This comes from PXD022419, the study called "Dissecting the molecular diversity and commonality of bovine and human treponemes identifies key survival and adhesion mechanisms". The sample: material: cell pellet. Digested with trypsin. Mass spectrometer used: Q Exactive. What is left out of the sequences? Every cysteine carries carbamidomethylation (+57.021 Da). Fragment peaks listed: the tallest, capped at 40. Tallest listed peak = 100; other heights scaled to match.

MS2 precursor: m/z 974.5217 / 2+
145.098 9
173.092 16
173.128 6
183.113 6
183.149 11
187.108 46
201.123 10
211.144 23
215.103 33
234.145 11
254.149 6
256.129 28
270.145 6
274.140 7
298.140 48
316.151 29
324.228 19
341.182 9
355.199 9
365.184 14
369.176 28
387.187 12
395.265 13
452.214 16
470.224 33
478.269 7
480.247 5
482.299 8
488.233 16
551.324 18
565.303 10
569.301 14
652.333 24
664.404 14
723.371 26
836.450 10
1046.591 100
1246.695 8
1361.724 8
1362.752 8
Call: DVTATVDSIPLIASSIMSK
Confidence in the match: 99%
PTMs: none | Chemical formula: C84H146N20O30S | Theoretical neutral mass: 1947.0234 Da | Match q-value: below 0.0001 | Neutral mass: 1947.029 Da
Peak identities:
  145.098 internal-TA-28
  173.092 internal-TA
  173.128 internal-VT-28
  183.113 internal-VT-18
  183.149 internal-IP-28
  187.108 a2
  201.123 internal-VT
  211.144 internal-IP
  215.103 b2
  234.145 y2
  256.129 internal-TAT-18
  274.140 internal-TAT
  298.140 b3-18
  316.151 b3
  324.228 internal-IPL
  365.184 y3
  369.176 b4-18
  387.187 b4
  395.265 internal-PLIA
  470.224 b5-18
  478.269 y4
  482.299 internal-PLIAS
  488.233 b5
  565.303 y5
  652.333 y6
  723.371 y7
  836.450 y8
  1046.591 y10
  1246.695 y12
  1361.724 y13